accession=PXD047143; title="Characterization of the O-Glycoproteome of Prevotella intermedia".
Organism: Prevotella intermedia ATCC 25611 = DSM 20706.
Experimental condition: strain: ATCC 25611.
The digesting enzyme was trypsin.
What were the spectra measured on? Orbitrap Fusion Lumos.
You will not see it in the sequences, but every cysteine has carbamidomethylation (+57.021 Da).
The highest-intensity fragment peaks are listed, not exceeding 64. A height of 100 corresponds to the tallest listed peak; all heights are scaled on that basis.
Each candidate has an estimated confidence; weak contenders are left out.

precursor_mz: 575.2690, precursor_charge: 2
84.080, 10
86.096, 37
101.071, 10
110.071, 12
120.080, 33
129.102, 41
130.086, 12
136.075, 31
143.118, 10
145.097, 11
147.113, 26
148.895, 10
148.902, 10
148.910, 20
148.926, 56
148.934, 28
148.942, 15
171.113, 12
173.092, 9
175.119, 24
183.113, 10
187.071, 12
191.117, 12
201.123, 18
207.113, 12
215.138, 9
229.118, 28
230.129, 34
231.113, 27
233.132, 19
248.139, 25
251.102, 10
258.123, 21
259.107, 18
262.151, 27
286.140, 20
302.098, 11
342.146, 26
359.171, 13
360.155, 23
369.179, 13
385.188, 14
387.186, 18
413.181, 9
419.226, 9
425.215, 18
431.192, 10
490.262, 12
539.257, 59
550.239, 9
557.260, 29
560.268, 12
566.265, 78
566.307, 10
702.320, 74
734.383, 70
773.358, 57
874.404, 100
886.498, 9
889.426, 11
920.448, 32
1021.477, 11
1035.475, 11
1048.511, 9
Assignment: QFTAYNYSR, 0.99
Modified residues: none; Calculated monoisotopic mass: 1148.5251 Da; Precursor mass error: -1.4 ppm; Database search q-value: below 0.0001; Source protein: Endonuclease MutS2 (mutS2, A0A2M8TJ89); Location: 778-786; Taxon: Prevotella intermedia
Interpreted peaks:
- 101.07: a1
- 120.08: imm(F)
- 136.08: imm(Y)
- 145.10: internal-TA-CO
- 173.09: internal-TA
- 175.12: y1
- 248.14: a2
- 251.10: internal-YS
- 258.12: b2-H2O
- 259.11: b2-NH3
- 262.15: y2
- 359.17: b3-H2O
- 360.16: b3-NH3
- 387.19: y6++
- 425.22: y3
- 431.19: b4-NH3
- 539.26: y4
- 566.27: precursor-H2O++
- 702.32: y5
- 773.36: y6
- 874.40: y7
- 1021.48: y8